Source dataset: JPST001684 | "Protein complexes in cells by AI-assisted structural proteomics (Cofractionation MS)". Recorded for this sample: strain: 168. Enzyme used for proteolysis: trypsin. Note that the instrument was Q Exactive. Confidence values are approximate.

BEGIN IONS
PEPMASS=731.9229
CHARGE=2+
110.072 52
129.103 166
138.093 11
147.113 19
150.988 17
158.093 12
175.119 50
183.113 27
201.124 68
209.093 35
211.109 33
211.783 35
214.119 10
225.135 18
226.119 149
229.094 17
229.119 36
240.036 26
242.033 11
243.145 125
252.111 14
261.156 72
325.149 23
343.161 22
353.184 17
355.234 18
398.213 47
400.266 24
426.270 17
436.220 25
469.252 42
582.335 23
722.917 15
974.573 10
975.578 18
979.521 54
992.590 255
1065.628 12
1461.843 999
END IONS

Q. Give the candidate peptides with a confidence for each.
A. EVNKPTLVIAHNK
Confidence in the match: 0.99

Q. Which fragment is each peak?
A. 110.072 is imm. H, 129.103 is y1-18, 147.113 is y1, 201.124 is a2, 211.109 is b2-18, 229.119 is b2, 243.145 is y2-18, 261.156 is y2, 325.149 is b3-18, 343.161 is b3, 398.213 is y3, 469.252 is y4, 582.335 is y5, 722.917 is prec-18^2, 974.573 is y9-18, 992.590 is y9, 1065.628 is b10